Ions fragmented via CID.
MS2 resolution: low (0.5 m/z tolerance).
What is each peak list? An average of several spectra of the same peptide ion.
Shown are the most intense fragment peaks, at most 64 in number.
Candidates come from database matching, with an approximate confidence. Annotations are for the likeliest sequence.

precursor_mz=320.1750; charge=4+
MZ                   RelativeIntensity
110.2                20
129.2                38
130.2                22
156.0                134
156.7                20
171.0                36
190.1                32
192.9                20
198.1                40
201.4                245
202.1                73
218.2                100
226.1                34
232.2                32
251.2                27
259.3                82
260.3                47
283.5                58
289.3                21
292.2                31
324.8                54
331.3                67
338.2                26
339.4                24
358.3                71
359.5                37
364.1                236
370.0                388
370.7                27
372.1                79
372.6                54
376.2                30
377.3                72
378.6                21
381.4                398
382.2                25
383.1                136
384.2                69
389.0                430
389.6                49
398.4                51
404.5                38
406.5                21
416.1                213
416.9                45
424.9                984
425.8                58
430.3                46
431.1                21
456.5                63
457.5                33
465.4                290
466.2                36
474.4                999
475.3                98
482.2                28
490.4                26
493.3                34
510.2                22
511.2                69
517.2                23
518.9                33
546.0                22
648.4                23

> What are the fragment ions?
110.2 [imm H], 259.3 [b5++], 364.1 [y9-H2O+++], 370.0 [y9+++], 381.4 [y6++], 383.1 [y10-H2O+++], 389.0 [y10+++], 416.1 [y7-H2O++ or y7-NH3++], 424.9 [y7++], 430.3 [b4+], 465.4 [y8-H2O++], 474.4 [y8++], 511.2 [y4+], 517.2 [b5+], 648.4 [y5+]

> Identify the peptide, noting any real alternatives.
* LGC(cam)VSIHLNHK, probability 99%